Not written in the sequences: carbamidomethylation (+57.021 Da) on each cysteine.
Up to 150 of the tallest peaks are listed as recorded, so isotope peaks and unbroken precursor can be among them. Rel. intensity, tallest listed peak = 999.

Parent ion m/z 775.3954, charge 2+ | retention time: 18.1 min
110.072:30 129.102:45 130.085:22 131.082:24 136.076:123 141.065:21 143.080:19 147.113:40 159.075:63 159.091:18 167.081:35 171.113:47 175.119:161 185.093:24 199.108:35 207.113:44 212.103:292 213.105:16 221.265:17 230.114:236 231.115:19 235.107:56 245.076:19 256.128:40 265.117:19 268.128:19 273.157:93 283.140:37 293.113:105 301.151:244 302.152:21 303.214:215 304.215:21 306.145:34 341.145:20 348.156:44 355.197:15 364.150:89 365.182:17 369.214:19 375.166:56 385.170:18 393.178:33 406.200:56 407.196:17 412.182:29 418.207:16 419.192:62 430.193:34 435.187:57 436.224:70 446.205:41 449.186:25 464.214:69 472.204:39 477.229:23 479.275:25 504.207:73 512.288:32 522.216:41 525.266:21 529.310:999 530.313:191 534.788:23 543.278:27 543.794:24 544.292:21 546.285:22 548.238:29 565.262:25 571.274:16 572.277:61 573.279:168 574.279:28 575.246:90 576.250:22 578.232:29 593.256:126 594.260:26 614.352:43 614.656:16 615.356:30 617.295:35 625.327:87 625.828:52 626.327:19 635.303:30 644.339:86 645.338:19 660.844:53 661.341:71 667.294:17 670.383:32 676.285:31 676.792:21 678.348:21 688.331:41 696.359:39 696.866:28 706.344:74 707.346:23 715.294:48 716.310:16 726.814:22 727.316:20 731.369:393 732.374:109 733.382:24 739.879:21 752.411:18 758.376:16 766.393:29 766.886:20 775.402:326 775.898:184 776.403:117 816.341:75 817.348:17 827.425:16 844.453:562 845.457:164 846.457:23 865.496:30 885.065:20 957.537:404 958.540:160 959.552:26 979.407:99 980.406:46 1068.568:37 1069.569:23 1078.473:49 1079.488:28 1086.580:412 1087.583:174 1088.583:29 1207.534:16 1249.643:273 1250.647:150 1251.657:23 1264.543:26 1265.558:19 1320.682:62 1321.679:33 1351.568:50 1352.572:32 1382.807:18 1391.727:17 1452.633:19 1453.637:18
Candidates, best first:
1) ASAAYEILSDPEKR (almost certain, 99%)
Modified residues: none
Molecular formula: C67H108N18O24
Mass error: -1.4 ppm
Share of listed intensity explained: 77%
Bonds covered: 12 of 13
Protein match: Mitochondrial protein import protein MAS5 (YDJ1, P25491)
Protein positions: 50-63
Taxon: Saccharomyces cerevisiae
Termini: one end was not made by the enzyme
Order not fixed by the main ion series: P11-E12
Identified fragments: y1 = 175.119, y2 = 303.214, y4 = 529.310, y5 = 644.339, y6 = 731.369, y7 = 844.453, y8 = 957.537, y8++ = 479.275, y9 = 1086.580, y9++ = 543.794, y10 = 1249.643, y10++ = 625.327, y11 = 1320.682, y11++ = 660.844, y12 = 1391.727, y12++ = 696.359, y13++ = 739.879, b2 = 159.075, b3 = 230.114, b4 = 301.151, b5 = 464.214, b6 = 593.256, b7 = 706.344, y4-NH3 = 512.288, y7-NH3 = 827.425, y9-H2O = 1068.568, y9-H2O++ = 534.788, b2-H2O = 141.065, b3-H2O = 212.103, b4-H2O = 283.140, b5-H2O = 446.205, b6-H2O = 575.246, a2 = 131.082, a4 = 273.157, a6 = 565.262, a7 = 678.348, precursor-H2O++ = 766.393, precursor-NH3++ = 766.886, precursor++ = 775.402, int AA = 143.080, int AY-CO = 207.113, int AY = 235.107, int YE-CO = 265.117, int YE = 293.113, int AAY = 306.145, int PEK = 355.197, int AYE = 364.150, int SAAY = 393.178, int YEI = 406.200, int AAYE = 435.187, immonium Y = 136.076, b3-H2O M+1 = 213.105, b3 M+1 = 231.115, b4 M+1 = 302.152, y2 M+1 = 304.215, y4 M+1 = 530.313, y9++ M+1 = 544.292, b6-H2O M+1 = 576.250, b6 M+1 = 594.260, y10++ M+1 = 625.828, y10++ M+2 = 626.327, y5 M+1 = 645.338, y11++ M+1 = 661.341, y12++ M+1 = 696.866, b7 M+1 = 707.346, y6 M+1 = 732.374, y6 M+2 = 733.382, precursor++ M+1 = 775.898, precursor++ M+2 = 776.403, y7 M+1 = 845.457, y7 M+2 = 846.457, y8 M+1 = 958.540, y8 M+2 = 959.552, y9-H2O M+1 = 1069.569, y9 M+1 = 1087.583, y9 M+2 = 1088.583, y10 M+1 = 1250.647, y10 M+2 = 1251.657, y11 M+1 = 1321.679

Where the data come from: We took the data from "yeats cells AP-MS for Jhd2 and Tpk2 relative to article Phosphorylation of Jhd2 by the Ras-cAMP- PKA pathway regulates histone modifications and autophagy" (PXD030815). organism=Saccharomyces cerevisiae. Conditions of this sample: material: affinity-purified protein complexes from cell lysate; medium: YPD rich medium; time: grown to OD600 1.0; extract: anti-FLAG or IgG bead affinity purification, on-bead trypsin digest. Proteins were proteolysed with trypsin. Note that the data were acquired on Q Exactive HF with HCD fragmentation.